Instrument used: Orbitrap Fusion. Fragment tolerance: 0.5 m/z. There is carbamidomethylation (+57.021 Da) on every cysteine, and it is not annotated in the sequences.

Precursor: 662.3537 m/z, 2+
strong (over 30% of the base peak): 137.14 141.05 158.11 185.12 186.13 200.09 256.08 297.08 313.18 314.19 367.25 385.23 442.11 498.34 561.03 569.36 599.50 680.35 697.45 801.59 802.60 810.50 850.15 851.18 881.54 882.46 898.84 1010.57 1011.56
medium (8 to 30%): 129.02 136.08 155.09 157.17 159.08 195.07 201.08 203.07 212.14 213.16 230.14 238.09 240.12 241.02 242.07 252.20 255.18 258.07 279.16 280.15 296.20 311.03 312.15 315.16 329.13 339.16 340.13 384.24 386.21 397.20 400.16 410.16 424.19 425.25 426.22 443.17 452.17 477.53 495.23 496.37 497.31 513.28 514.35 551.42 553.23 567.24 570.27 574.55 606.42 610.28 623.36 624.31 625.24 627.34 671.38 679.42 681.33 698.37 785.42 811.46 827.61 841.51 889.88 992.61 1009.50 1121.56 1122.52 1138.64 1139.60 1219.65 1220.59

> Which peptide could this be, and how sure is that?
NAQEALQAIETK[+8.0142] (0.99)

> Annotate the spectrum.
y1-H2O 137.14, y1 155.09, a2 158.11, b2 186.13, y2 256.08, b3-H2O 296.20, b3-NH3 297.08, b3 314.19, y3 385.23, y3 13C 386.21, b4-H2O 425.25, b4 443.17, y4 498.34, y5 569.36, y5 13C 570.27, b6-NH3 610.28, b6 627.34, y6-H2O 679.42, y6 697.45, y6 13C 698.37, y7 810.50, y7 13C 811.46, y8 881.54, y8 13C 882.46, y9-H2O 992.61, y9 1010.57, y9 13C 1011.56, y10 1138.64

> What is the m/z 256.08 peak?
Assignment for m/z 256.08: y2, i.e. the last 2 residues (TK), charge 1+.

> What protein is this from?
Exportin-T (XPOT, O43592), residues 317 to 328.

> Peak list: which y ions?
y1, y2, y3, y4, y5, y6, y7, y8, y9 and y10.